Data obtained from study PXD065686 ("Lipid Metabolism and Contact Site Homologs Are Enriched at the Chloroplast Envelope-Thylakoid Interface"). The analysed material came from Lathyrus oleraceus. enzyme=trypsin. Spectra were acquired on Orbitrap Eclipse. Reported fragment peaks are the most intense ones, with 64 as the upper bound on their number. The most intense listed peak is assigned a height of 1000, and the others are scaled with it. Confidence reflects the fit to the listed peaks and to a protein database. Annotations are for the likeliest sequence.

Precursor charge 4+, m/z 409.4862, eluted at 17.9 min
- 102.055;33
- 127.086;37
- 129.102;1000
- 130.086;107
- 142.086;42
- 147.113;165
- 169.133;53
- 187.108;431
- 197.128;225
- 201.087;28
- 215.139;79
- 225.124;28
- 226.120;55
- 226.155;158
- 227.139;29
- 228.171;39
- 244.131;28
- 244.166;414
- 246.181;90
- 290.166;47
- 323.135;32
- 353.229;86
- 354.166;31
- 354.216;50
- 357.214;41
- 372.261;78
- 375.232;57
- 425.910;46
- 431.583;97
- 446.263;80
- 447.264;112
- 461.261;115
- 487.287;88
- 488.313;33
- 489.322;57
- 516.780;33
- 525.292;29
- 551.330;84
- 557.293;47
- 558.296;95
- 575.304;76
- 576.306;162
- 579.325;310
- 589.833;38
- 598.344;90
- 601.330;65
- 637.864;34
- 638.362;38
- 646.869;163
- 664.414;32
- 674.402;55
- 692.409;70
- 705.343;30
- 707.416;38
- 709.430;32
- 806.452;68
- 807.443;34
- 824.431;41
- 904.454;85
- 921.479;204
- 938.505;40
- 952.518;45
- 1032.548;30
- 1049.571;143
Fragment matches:
147.113 → y1
246.181 → y2
197.128 → b2
353.229 → b3
579.325 → b5
290.166 → b5++
692.409 → b6
806.452 → b7
921.479 → b8
1049.571 → b9
525.292 → b9++
637.864 → b11++
129.102 → y1-H2O
130.086 → y1-NH3
228.171 → y2-H2O
674.402 → b6-H2O
904.454 → b8-NH3
1032.548 → b9-NH3
516.780 → b9-NH3++
169.133 → a2
551.330 → a5
664.414 → a6
102.055 → immonium E
638.362 → b11++ M+1
Likeliest peptide: PVRPEINDKPKDVK [fairly high]
Molecular formula: C72H123N21O22 | Calculated mass: 1633.9152 Da | Bonds covered: 10 of 13 | Neutral mass: 1633.916 Da